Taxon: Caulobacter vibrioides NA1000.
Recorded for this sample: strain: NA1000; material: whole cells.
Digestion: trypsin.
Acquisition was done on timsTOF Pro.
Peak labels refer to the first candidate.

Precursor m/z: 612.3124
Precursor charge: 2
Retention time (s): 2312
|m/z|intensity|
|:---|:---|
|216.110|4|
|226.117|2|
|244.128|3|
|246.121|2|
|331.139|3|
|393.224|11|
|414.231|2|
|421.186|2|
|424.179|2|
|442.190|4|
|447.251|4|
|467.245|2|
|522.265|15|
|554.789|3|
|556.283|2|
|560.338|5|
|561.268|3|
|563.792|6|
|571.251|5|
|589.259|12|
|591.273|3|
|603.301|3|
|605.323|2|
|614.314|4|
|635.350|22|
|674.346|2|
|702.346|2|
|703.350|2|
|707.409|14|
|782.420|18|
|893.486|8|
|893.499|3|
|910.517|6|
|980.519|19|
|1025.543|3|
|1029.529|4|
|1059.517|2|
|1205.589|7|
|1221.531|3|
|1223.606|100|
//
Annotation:
* 393.224 = y3
* 522.265 = y4
* 635.350 = y5
* 782.420 = y6
* 910.517 = y7
* 1025.543 = y8
* 442.190 = b4
* 589.259 = b5
* 702.346 = b6
* 893.486 = y7-17
* 447.251 = y7-17^2
* 424.179 = b4-18
* 571.251 = b5-18
* 561.268 = a5
* 674.346 = a6
* 603.301 = prec-18^2
* 1223.606 = prec
Best match: (pyro)-QSDKFLEAFR (confidence 90%)
Modified residues: cyclisation to pyroglutamate on the N-terminus
Molecular formula: C56H82N14O17
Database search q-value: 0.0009
Taxon: Caulobacter vibrioides
Neutral mass: 1222.610 Da